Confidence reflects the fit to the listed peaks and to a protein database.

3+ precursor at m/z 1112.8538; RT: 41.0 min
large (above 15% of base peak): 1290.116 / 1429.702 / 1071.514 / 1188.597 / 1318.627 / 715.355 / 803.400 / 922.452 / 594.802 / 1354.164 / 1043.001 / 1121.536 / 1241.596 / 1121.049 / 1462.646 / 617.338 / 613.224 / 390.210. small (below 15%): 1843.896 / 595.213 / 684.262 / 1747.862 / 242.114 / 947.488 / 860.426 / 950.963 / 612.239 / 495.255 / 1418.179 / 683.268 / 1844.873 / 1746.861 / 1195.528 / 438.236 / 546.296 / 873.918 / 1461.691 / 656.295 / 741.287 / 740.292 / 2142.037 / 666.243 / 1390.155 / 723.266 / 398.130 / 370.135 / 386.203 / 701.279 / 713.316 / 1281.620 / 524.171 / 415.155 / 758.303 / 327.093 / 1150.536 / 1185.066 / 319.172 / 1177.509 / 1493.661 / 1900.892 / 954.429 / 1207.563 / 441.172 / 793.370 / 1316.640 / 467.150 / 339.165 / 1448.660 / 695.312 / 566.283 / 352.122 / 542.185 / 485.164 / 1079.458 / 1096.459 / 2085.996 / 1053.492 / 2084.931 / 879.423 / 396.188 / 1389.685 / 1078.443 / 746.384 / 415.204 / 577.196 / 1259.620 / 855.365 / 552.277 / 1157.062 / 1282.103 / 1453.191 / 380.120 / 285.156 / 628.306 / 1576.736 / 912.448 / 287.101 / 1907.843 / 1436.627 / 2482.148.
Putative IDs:
- GNDGASGAAGPP[Oxidation]GAVGPSGP[Oxidation]P[Oxidation]GFP[Oxidation]GAP[Oxidation]GAKGEAGVAGSR (prob. 70%)
Observed mass: 3335.540 Da
Matched peaks: y29(2+) at 1290.116; y24(2+) at 1071.514; y30(2+) at 1318.627; y9 at 803.400; y20(2+) at 922.452; y31(2+) at 1354.164; y23(2+) at 1043.001; y28(2+) at 1241.596; y25(2+) at 1121.049; y7 at 617.338; b8-NH3 at 613.224; y4 at 390.210; y20 at 1843.896; b9-NH3 at 684.262; internal P[Oxidation]GA at 242.114; y21(2+) at 950.963; b8-H2O at 612.239; internal PP[Oxidation]GAVG at 495.255; y33(2+) at 1418.179; b9-H2O at 683.268; b15 at 1195.528; internal PP[Oxidation]GAV at 438.236; y6 at 546.296; y34(2+) at 1461.691; b10-NH3 at 741.287; b10-H2O at 740.292; y24 at 2142.037; b5-NH3 at 398.130; internal AKGE at 386.203; b9 at 701.279; y29-NH3(2+) at 1281.620; b5 at 415.155; b10 at 758.303; b4-NH3 at 327.093; y27(2+) at 1185.066; y3 at 319.172; b15-H2O at 1177.509; b19 at 1493.661; y21 at 1900.892; internal AGPP[Oxidation] at 339.165; b7-NH3 at 542.185; b6-NH3 at 485.164; b14-NH3 at 1079.458; b14 at 1096.459; y32(2+) at 1389.685; b14-H2O at 1078.443; y8 at 746.384; b11 at 855.365; y34-NH3(2+) at 1453.191; internal GAVG at 285.156; b3 at 287.101; b18 at 1436.627; y28 at 2482.148

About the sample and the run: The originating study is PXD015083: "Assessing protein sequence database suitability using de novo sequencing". Conditions of this sample: organism: Leucoraja erinacea (little skate); material: ampullae of Lorenzini hydrogel; extract: tryptic digest, MCX solid phase extraction. The peptides result from digestion with trypsin. Fragmentation used: HCD.